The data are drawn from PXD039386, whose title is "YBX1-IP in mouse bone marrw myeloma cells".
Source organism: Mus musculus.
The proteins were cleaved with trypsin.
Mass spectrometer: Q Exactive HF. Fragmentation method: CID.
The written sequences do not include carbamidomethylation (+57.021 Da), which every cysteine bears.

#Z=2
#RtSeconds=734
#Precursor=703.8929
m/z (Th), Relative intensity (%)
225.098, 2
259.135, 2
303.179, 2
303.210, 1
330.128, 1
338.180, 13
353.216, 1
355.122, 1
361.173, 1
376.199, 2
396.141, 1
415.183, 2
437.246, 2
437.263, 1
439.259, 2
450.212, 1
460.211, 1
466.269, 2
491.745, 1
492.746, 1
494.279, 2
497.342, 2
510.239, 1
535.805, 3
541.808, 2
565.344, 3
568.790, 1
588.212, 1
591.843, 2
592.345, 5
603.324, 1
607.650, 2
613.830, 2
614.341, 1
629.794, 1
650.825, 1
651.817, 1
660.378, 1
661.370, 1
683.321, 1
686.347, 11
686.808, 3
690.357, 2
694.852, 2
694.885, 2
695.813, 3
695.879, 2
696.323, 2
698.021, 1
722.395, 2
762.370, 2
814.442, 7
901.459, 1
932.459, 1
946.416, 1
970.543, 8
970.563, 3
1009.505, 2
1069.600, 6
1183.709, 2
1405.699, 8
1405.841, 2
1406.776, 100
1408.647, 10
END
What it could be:
1. SHLVGVKPVEADR: very high
Modified residues: none
Formula: C61H103N19O19
Calculated mass: 1405.7678 Da
Bond coverage: 7 of 12
Protein: Protein transport protein Sec16A (Sec16a, E9QAT4)
Order not shown by the fragments: P8-R13
Peak labels:
precursor 1406.776
b3 338.180
y6 686.347
y9 970.543
y7 814.442
y10 1069.600
int VEAD 415.183
b5 494.279
y11^2 591.843
precursor-H2O^2 694.885
b2 225.098
b4 437.246
y12^2 660.378